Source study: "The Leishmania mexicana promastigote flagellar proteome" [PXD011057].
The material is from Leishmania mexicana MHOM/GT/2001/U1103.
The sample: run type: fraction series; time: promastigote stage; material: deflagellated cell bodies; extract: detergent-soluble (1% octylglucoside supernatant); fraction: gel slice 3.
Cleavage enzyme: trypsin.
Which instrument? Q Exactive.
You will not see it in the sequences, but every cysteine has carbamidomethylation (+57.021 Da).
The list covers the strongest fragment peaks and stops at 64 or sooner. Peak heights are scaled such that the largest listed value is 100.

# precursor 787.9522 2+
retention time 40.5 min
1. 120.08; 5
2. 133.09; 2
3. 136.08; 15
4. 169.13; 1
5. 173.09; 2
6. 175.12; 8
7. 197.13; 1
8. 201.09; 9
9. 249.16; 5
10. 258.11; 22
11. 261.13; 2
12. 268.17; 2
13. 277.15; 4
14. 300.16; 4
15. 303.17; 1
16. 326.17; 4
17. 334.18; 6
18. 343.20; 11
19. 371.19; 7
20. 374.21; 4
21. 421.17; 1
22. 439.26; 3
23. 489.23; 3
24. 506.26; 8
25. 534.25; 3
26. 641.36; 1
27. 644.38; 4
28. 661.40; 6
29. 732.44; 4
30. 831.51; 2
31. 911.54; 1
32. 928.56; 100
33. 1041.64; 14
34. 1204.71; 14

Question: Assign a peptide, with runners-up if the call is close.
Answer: AEGLYIPVAPYLLR
Confidence in the match: high, 99%

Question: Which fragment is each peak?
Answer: 136.08 imm(Y), 169.13 int(PV-CO), 173.09 a2, 175.12 y1, 197.13 int(PV), 201.09 b2, 249.16 int(LY-CO), 258.11 b3, 261.13 int(PY), 268.17 int(PVA), 277.15 int(LY), 300.16 int(EGL), 334.18 int(GLY), 343.20 a4, 371.19 b4, 374.21 int(YIP), 506.26 a5, 534.25 b5, 641.36 int(PVAPYL), 644.38 y5-NH3, 661.40 y5, 732.44 y6, 831.51 y7, 911.54 y8-NH3, 928.56 y8, 1041.64 y9, 1204.71 y10

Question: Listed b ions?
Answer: b2, b3, b4 and b5.

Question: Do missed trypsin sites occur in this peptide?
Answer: Count: 0.

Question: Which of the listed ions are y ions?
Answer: y1, y5, y6, y7, y8, y9 and y10.

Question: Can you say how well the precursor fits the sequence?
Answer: With a calculated m/z of 787.9507, the error comes to +1.9 ppm.